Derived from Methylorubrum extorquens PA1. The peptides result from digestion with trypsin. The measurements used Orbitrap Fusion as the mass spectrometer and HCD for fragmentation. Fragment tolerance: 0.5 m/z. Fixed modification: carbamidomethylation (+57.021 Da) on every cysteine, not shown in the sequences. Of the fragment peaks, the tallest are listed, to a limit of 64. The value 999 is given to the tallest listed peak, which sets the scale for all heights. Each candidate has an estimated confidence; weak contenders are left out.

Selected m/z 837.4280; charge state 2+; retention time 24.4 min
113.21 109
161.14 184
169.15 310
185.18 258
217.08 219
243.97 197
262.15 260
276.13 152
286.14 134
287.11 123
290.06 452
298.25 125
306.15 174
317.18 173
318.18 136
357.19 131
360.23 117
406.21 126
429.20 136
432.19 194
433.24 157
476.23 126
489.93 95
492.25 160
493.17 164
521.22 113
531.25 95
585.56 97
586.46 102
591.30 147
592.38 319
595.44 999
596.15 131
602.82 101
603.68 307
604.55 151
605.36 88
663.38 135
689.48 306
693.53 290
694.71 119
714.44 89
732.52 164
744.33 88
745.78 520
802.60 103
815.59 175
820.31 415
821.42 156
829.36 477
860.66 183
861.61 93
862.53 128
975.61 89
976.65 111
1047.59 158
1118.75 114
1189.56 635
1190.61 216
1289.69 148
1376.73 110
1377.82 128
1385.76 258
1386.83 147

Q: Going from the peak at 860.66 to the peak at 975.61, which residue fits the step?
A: gap=114.95; residue=aspartate (D); residue mass=115.03

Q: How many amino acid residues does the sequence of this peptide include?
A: The peptide has 16 residues.

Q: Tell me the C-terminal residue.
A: R, arginine.

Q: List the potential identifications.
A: ALLSGDAADKQQAETR [high, 99%]

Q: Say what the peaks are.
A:
y2+ +TR 276.13
y4+ +AE 476.23
y6+ +QQ 732.52
y7+ +K 860.66
y8+ +D 975.61
y12+ 1289.69
y13+ +S 1376.73
y14++ +L 745.78
b2+ +AL 185.18
b3+ +L 298.25
y5-H2O+ 586.46
y6-H2O+ 714.44
p-NH3++ 829.36
y7+ 13C 861.61

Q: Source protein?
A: PhnA-like protein (KEC54_14140, A0AAX3W9R5), residues 203 to 218.

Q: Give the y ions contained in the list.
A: y2, y4, y6, y7, y8, y12, y13 and y14.

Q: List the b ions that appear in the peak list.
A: b2 and b3.